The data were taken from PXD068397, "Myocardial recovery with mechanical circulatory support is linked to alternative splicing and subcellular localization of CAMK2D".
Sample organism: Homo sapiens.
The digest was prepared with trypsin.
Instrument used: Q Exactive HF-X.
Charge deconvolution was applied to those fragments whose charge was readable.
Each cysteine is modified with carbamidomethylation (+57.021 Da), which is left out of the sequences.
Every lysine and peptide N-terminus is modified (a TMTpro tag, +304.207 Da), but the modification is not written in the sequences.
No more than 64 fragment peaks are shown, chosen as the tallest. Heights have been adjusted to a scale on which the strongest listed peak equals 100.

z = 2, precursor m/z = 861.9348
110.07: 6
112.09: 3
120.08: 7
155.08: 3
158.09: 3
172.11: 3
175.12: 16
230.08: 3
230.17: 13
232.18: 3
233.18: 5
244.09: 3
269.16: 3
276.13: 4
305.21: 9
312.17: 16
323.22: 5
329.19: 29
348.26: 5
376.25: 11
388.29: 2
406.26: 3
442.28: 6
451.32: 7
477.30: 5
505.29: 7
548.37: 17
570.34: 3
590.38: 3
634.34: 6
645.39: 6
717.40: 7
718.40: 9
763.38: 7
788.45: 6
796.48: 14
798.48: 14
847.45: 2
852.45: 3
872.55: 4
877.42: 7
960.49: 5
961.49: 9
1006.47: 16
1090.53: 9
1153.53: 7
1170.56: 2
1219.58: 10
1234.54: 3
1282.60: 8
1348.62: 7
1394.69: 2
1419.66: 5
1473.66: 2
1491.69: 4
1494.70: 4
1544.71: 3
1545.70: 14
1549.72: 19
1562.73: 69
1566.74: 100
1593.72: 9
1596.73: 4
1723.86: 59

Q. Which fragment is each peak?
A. y1+ +R (175.12), y3+ +PG (329.19), y4+ +I (442.28), y5+ +Q (570.34), y6+ +F (717.40), y8+ +NE (960.49), b1+ +A (376.25), b2+ +E (505.29), b3+ +E (634.34), b4+ +E (763.38), b5+ +N (877.42), b6+ +E (1006.47), b7+ +F (1153.53), b9+ +QI (1394.69), y1-NH3+ (158.09), y3-NH3+ (312.17), a1+ (348.26), a2+ (477.30), Imm-R-NH3 (112.09), Imm-F (120.08), intact tag (305.21)

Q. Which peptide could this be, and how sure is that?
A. AEEENEFQIPGR, high, 99%

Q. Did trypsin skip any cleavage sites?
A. No missed cleavages.